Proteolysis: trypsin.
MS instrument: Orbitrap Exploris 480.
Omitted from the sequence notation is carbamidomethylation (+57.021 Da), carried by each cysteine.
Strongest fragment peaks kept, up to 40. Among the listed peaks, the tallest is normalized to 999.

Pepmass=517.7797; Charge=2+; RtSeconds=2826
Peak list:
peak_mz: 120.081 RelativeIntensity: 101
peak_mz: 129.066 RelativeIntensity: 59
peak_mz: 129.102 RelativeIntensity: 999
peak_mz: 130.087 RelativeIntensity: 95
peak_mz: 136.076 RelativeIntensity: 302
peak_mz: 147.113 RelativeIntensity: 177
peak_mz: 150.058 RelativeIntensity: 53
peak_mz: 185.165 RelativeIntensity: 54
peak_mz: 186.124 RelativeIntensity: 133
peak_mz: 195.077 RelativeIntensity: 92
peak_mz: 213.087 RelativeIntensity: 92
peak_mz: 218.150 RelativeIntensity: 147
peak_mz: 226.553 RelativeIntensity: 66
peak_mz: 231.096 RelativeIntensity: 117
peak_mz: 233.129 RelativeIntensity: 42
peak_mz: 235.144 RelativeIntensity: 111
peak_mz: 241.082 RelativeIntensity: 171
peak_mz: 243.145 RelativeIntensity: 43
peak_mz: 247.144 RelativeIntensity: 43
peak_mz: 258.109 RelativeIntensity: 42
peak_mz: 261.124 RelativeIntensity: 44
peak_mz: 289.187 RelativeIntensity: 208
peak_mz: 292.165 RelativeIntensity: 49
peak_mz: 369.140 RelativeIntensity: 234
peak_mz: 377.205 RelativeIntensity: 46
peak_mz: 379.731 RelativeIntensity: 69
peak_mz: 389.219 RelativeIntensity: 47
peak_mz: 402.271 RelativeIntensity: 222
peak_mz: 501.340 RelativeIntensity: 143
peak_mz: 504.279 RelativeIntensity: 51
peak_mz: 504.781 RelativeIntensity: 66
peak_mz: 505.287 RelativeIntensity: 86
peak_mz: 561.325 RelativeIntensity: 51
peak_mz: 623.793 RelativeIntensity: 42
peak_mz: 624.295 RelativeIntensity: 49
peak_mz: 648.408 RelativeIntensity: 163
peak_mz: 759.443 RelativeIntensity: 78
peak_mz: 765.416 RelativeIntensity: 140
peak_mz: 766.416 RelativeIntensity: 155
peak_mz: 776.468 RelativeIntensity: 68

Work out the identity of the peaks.
y1 +K 147.113, y2 +A 218.150, y3 +A 289.187, y4 +L 402.271, y5 +V 501.340, y6 +F 648.408, y7 +Q 776.468, y1-H2O 129.102, y1-NH3 130.087, y7-NH3 759.443, b2-H2O 241.082, b3-H2O 369.140, a2 231.096, imm(F) 120.081

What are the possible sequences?
EEQFVLAAK
How sure: very strong, 99%
Other contenders: none in contention

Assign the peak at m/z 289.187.
The ion at m/z 289.187 is y3, corresponding to the last 3 residues (AAK), charge 1+.

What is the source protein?
ABC-type dipeptide/oligopeptide/nickel transport system, permease component (Ferpe_0612, H9UB49), residues 196 to 204.

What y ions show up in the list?
y1, y2, y3, y4, y5, y6 and y7.